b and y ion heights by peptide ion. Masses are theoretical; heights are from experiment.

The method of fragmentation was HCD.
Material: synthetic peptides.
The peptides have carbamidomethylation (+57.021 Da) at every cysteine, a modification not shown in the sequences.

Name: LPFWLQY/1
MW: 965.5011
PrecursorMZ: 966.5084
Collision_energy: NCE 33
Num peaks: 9
211.14 32 b2
310.14 14 y2
358.21 50 b3
423.22 5 y3
544.29 100 b4
609.30 4 y4
657.38 27 b5
785.43 12 b6
853.42 8 y6

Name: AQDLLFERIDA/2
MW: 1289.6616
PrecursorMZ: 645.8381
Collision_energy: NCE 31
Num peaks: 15
200.10 52 b2
205.08 6 y2
315.13 78 b3
428.21 17 b4
474.27 15 y4
541.30 4 b5
601.31 4 b10++
603.31 20 y5
610.32 2 y10++
750.38 100 y6
863.46 74 y7
973.51 9 b8
976.55 33 y8
1086.59 3 b9
1091.57 87 y9

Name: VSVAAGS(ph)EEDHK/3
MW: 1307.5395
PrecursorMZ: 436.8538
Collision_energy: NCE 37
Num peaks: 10
147.11 18 y1
187.11 100 b2
200.10 3 y3++
284.17 85 y2
286.18 3 b3
399.20 21 y3
512.19 4 y9++
528.24 17 y4
657.28 9 y5
1023.38 3 y9

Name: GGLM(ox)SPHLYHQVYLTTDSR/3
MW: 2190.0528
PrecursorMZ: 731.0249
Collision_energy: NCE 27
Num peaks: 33
175.12 9 y1
228.13 25 b3
262.15 100 y2
375.17 16 b4
462.20 7 b5
478.23 9 y4
541.78 9 y9++
555.26 18 b10++
579.27 36 y5
610.31 9 y10++
619.29 64 b11++
668.83 52 b12++
691.84 9 y11++
692.36 39 y6
696.31 5 b7
748.38 7 y12++
750.36 25 b13++
806.90 7 b14++
809.40 5 b8
816.91 18 y13++
855.42 84 y7
857.42 16 b15++
865.44 50 y14++
908.95 41 y15++
954.49 41 y8
965.46 14 b17++
972.46 9 b9
982.47 23 y16++
1082.55 18 y9
1109.52 18 b10
1219.61 9 y10
1237.58 2 b11
1382.67 5 y11